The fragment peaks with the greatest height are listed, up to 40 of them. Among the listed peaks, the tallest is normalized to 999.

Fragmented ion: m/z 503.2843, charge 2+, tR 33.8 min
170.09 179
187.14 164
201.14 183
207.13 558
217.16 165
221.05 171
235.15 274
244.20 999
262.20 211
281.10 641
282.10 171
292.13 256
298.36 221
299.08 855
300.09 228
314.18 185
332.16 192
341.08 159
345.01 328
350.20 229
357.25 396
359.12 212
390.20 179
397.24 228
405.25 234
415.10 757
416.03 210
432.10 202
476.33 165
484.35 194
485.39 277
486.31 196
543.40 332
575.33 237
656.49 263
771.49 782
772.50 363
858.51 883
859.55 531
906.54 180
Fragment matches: 244.20 (y2); 357.25 (y3); 543.40 (y5); 656.49 (y6); 771.49 (y7); 858.51 (y8); 235.15 (b2); 350.20 (b3); 217.16 (b2-H2O); 332.16 (b3-H2O); 207.13 (a2); 772.50 (y7 isotope)
Best match: FSDLSVLPK [99%]
Elemental formula: C47H76N10O14 | Precursor mass error: -0.2 ppm | Explained intensity: 41% | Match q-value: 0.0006 | Measured neutral mass: 1004.554 Da | Order not fixed by the main ion series: S5-V6, P8-K9

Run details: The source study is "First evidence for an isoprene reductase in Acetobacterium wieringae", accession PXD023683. Recorded for this sample: organism: enrichment culture (Acetobacterium wieringae and Comamonas sp.); material: cells; medium: H2/bicarbonate minimal medium; treatment: isoprene; time: 10 days. Cleavage enzyme: trypsin. Recorded with HCD fragmentation (instrument: Orbitrap Fusion Lumos). Fragment m/z values are accurate only to about 0.5.